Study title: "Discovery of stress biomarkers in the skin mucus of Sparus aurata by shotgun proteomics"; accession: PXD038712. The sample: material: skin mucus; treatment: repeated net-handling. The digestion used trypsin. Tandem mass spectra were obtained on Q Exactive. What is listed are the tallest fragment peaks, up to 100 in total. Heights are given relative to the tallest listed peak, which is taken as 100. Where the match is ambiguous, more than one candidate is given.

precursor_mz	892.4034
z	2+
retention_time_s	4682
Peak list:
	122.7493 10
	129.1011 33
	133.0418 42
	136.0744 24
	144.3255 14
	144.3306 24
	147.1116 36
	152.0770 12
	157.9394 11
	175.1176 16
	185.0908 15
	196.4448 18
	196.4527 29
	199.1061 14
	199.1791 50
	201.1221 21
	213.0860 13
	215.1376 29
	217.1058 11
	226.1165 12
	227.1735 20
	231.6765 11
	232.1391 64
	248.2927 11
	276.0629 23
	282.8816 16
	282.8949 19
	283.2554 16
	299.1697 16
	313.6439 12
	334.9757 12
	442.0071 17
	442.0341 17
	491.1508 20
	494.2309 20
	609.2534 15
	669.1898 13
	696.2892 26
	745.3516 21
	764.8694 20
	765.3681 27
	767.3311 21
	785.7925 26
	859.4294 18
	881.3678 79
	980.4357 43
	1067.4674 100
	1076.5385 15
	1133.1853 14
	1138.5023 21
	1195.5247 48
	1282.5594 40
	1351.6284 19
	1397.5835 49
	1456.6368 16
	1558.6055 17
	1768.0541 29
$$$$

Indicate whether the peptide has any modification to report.
Yes. Mods: carbamidomethylation on C3.

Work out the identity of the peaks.
175.1176 [y1], 232.1391 [y2], 494.2309 [y4], 609.2534 [y5], 696.2892 [y6], 767.3311 [y7], 881.3678 [y8], 980.4357 [y9], 1067.4674 [y10], 1138.5023 [y11], 1195.5247 [y12], 1282.5594 [y13], 1397.5835 [y14], 227.1735 [b2], 199.1791 [a2], 276.0629 [int. C(+57.02)D], 133.0418 [imm C(cam)]

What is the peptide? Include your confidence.
#1 LLC(+57.02)DSGASVNASDFDGR: near certain, 99%